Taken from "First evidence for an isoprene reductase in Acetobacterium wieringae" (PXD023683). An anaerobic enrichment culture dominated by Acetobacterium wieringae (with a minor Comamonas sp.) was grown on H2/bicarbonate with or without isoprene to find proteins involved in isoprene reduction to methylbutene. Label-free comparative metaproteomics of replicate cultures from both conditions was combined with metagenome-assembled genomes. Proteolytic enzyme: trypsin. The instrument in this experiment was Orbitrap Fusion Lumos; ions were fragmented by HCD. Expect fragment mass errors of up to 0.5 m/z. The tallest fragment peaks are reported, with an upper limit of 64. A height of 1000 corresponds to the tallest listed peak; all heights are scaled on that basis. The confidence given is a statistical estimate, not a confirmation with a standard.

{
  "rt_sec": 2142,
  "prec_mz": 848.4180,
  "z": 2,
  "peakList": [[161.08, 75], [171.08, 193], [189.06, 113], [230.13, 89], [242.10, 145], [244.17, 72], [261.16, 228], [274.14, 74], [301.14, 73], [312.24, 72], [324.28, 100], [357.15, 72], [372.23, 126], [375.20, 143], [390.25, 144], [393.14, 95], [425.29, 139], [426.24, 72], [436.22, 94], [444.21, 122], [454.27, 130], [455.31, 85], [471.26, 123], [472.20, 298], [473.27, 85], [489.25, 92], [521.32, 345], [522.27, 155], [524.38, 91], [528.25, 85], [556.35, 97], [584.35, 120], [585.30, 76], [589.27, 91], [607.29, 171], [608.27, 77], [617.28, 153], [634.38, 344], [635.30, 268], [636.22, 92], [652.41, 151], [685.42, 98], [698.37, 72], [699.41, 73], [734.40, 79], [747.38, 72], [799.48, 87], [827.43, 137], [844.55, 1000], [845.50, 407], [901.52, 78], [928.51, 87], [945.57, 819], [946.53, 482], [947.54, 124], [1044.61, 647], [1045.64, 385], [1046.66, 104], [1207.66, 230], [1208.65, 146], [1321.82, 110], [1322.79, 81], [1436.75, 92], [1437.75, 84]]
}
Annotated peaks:
y2 +NK 261.16
y3 +E 390.25
y4 +M 521.32
y5 +L 634.38
y6 +L 747.38
y7 +P 844.55
y8 +T 945.57
y9 +V 1044.61
y10 +Y 1207.66
y11 +N 1321.82
y12 +D 1436.75
b2 +TS 189.06
b4 +AD 375.20
b5 +N 489.25
y2-NH3 244.17
y3-H2O 372.23
y5-NH3 617.28
y8-NH3 928.51
b2-H2O 171.08
b3-H2O 242.10
b4-H2O 357.15
b5-H2O 471.26
b5-NH3 472.20
b7-NH3 734.40
a2 161.08
b6 or y11-H2O^2 652.41
b5-NH3 M+1 473.27
y4 M+1 522.27
y7 M+1 845.50
y8 M+1 946.53
y9 M+1 1045.64
y10 M+1 1208.65
y11 M+1 1322.79
y12 M+1 1437.75
Best hit: TSADNYVTPLLMENK (near certain, 99%)
Modifications: none
Formula: C73H118N18O26S
Calculated monoisotopic mass: 1694.8185 Da
Precursor mass error: +1.7 ppm
Explained intensity: 72%
Backbone bonds with an ion: 12 of 14
Measured neutral mass: 1694.821 Da
Order taken from the database: T1-S2, N14-K15